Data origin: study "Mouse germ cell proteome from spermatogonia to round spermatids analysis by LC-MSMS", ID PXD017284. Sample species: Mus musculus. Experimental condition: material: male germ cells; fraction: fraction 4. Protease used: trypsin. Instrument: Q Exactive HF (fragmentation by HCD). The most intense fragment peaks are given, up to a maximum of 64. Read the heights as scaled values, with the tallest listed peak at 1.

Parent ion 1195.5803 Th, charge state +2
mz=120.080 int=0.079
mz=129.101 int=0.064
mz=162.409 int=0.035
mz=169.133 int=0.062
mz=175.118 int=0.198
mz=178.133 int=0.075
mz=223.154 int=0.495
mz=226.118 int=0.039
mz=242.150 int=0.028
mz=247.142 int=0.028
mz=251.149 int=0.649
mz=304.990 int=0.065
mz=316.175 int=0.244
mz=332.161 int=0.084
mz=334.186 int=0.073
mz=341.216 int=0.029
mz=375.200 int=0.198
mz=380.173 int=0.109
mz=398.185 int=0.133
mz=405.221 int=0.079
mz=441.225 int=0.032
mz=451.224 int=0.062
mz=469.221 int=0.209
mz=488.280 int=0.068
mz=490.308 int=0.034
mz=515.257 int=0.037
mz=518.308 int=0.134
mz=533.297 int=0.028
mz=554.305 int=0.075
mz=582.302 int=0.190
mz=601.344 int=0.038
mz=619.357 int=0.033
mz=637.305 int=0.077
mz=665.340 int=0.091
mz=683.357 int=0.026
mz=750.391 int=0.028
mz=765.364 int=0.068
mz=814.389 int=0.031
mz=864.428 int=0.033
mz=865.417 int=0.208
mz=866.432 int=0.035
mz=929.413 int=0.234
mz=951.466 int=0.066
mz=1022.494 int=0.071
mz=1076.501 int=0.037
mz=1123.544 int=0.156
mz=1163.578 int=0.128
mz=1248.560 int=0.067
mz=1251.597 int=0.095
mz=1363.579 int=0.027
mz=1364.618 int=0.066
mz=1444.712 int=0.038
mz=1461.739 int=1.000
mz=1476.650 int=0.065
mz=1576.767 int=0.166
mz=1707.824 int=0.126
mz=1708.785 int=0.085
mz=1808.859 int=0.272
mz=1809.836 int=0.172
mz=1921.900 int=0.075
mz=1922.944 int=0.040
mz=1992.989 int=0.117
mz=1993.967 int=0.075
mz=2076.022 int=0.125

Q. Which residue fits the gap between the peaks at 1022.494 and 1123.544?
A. Gap: 101.050 | Match: threonine (T) | Residue mass: 101.048

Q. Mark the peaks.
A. y1 +R = 175.118, y3 +FE = 451.224, y4 +W = 637.305, y5 +Q = 765.364, y6 +V = 864.428, y7 +S = 951.466, y8 +A = 1022.494, y9 +T = 1123.544, y10 +Q = 1251.597, y12 +PL = 1461.739, y13 +D = 1576.767, y14 +M = 1707.824, y15 +T = 1808.859, y17 +AL = 1992.989, b2 +HL = 251.149, b3 +M[Oxidation] = 398.185, b4 +A = 469.221, b5 +L = 582.302, b6 +T = 683.357, b7 +M = 814.389, b8 +D = 929.413, y12-17 = 1444.712, b3-64 = 334.186, b3-18 = 380.173, b4-64 = 405.221, b5-64 = 518.308, b6-18 = 665.340, b7-64 = 750.391, b8-64 = 865.417, b17-18 = 1921.900, a2 = 223.154, a4 = 441.225, a5 = 554.305, precursor-64^2 = 1163.578, int LQ = 242.150, int LM[Oxidation]A = 332.161, imm(F) = 120.080

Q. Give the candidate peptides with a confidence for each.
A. {"HLM[Oxidation]ALTMDPLQTASVQWFER": 0.99}